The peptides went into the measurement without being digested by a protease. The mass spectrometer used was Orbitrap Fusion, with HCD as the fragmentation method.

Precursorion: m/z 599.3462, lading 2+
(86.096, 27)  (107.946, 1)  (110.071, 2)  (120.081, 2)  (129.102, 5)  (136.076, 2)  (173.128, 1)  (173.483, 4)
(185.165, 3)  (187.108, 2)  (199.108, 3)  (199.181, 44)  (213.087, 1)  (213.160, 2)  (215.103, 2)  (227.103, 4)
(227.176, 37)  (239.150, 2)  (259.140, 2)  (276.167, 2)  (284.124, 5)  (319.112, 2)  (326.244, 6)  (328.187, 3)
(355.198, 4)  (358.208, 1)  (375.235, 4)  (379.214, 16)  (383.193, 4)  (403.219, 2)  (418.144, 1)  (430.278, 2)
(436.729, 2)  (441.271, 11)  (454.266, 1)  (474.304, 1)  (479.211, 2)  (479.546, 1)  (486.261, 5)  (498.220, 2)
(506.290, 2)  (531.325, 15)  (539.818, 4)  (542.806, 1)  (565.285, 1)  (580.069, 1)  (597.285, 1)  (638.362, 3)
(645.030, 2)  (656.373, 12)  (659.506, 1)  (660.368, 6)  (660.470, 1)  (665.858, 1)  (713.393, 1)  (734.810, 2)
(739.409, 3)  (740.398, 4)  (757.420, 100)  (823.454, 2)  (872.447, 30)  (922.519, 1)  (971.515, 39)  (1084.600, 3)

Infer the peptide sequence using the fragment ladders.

Precursor m/z = 599.3462, charge = 2+, neutral mass = 1196.678 Da.

y ladder, starting at 19.018 for water plus a proton, read from the C-terminus:
y2 276.167: +257.149 = a gap that may be E + K, or R + T (this step gives no order)
y3 375.235: +99.068 = V
y4 474.304: +99.069 = V
y5 531.325: +57.021 = G
y6 660.368: +129.043 = E
y7 757.420: +97.052 = P
y8 872.447: +115.027 = D
y9 971.515: +99.068 = V
y10 1084.600: +113.085 = L/I
From the last y ion up to MH+: 113.09 = L/I

b series, reading in from the N-terminus, initial value a proton (1.007):
b2 227.176: +226.169 = tentatively L/I + L/I
b3 326.244: +99.068 = V
b4 441.271: +115.027 = D
b 823.454: +382.183 = a gap of unknown composition
b 922.519: +99.065 = V
MH+ less water exceeds the last b ion by 257.16, corresponding to a gap that may be E + K, or R + T (this step gives no order)

These steps get as far as LLVDPEGVV<gap 257.149>, leaving the gaps open. Any L could be I.

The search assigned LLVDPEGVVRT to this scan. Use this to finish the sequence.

- RT: calculated 257.149, observed 257.149
Peptide mass: 1196.676 Da (calculated).

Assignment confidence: 99%
Peak identities: 86.096 [imm. L/I]; 185.165 [LV-CO internal]; 187.108 [VD-CO internal]; 199.108 [PE-CO internal]; 199.181 [a2]; 213.087 [DP internal]; 213.160 [LV internal]; 215.103 [VD internal]; 227.103 [PE internal]; 227.176 [b2]; 259.140 [y2-NH3]; 276.167 [y2]; 284.124 [PEG internal]; 326.244 [b3]; 328.187 [LVD internal]; 358.208 [y3-NH3]; 375.235 [y3]; 379.214 [y7^2]; 383.193 [PEGV internal]; 436.729 [y8^2]; 441.271 [b4]; 474.304 [y4]; 486.261 [y9^2]; 531.325 [y5]; 539.818 [b10^2]; 542.806 [y10^2]; 638.362 [PEGVVR internal]; 660.368 [y6]; 739.409 [y7-H2O]; 740.398 [y7-NH3]; 757.420 [y7]; 823.454 [b8]; 872.447 [y8]; 922.519 [b9]; 971.515 [y9]; 1084.600 [y10]